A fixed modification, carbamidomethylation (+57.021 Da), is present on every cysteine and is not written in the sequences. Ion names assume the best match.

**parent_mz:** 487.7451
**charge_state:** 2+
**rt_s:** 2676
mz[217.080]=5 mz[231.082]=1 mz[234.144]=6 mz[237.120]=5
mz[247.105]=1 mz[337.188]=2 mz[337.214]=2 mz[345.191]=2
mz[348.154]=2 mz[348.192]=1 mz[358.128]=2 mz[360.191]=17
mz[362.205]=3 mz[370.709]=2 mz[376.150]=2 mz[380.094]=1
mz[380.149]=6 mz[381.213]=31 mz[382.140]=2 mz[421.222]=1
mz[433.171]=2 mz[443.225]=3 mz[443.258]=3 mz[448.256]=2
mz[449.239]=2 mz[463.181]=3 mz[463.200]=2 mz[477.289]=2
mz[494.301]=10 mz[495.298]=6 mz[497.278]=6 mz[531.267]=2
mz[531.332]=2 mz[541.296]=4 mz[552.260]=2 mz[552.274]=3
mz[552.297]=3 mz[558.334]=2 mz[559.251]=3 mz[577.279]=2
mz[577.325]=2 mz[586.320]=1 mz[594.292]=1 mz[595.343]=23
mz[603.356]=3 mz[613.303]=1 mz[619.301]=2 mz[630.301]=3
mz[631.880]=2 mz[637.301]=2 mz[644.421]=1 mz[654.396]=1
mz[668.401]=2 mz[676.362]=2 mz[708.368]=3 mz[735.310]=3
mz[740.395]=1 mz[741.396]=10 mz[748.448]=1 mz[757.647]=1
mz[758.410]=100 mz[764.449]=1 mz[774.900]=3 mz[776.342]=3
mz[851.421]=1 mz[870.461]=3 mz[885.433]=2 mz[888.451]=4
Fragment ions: 234.144 = y2, 381.213 = y3, 494.301 = y4, 595.343 = y5, 758.410 = y6, 217.080 = b2, 380.149 = b3, 577.325 = y5-H2O, 740.395 = y6-H2O, 741.396 = y6-NH3, 370.709 = y6-H2O++, 463.181 = b4-H2O, 348.192 = internal LFS, 362.205 = internal TLF, 449.239 = internal TLFS
Best hit: SEYTLFSK
Chance of being right: 99%
Modifications: none; Elemental formula: C45H67N9O15; Monoisotopic mass: 973.4757 Da; Mass error: -0.0 ppm; Cleavages seen: 5 of 7; Protein match: PrcB C-terminal (SAMN05444388_10351, A0A1M5KFK6); Location: 209-216; Species: Flavobacterium johnsoniae

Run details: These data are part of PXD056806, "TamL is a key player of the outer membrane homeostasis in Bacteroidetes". Organism of origin: Flavobacterium johnsoniae. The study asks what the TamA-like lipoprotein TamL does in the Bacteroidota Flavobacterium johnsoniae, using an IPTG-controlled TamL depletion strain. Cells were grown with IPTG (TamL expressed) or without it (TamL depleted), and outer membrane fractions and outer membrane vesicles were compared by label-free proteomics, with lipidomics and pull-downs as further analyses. The sample: medium: CYE medium. Digestion enzyme: trypsin. Analysis was carried out on timsTOF Pro.